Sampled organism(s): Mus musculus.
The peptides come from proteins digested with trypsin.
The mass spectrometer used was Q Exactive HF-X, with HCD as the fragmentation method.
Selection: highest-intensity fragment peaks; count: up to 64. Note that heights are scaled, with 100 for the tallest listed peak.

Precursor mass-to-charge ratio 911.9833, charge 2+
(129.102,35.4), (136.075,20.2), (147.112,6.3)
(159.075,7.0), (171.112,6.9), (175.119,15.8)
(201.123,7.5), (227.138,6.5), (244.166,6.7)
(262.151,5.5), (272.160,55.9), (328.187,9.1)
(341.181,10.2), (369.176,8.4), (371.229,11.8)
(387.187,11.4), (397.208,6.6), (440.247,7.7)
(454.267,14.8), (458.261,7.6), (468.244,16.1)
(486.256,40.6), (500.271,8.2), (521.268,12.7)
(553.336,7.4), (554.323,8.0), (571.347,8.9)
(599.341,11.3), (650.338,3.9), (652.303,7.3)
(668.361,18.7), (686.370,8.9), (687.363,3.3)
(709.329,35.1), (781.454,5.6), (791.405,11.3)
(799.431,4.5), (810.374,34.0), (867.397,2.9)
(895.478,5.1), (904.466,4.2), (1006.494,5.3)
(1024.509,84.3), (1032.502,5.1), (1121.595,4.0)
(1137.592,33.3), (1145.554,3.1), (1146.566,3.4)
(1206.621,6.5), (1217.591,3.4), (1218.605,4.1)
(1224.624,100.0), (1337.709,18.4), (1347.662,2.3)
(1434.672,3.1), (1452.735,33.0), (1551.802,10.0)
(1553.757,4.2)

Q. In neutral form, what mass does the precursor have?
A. Mass (neutral) 1821.952 Da, computed as (m/z − 1.00728) × 2.

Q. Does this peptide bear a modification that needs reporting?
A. No reportable modification.

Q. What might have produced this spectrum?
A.
- TGIVDISILTTGMSATSR: very strong, 99%

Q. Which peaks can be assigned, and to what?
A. 1224.624 (y12); 1024.509 (y10); 272.160 (b3); 486.256 (b5); 709.329 (y7); 810.374 (y8); 1137.592 (y11); 1452.735 (y14); 668.361 (b7-H2O); 1337.709 (y13); 468.244 (b5-H2O); 175.119 (y1); 521.268 (y5); 371.229 (b4); 599.341 (b6); 1551.802 (y15); 328.187 (int. IVD); 571.347 (a6); 686.370 (b7); 458.261 (a5); 201.123 (int. IS); 652.303 (y6); 159.075 (b2); 171.112 (int. GI); 244.166 (a3); 1206.621 (y12-H2O); 262.151 (y2); 1006.494 (y10-H2O)

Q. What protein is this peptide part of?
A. DNA replication licensing factor MCM4 (Mcm4, P49717), residues 777 to 794.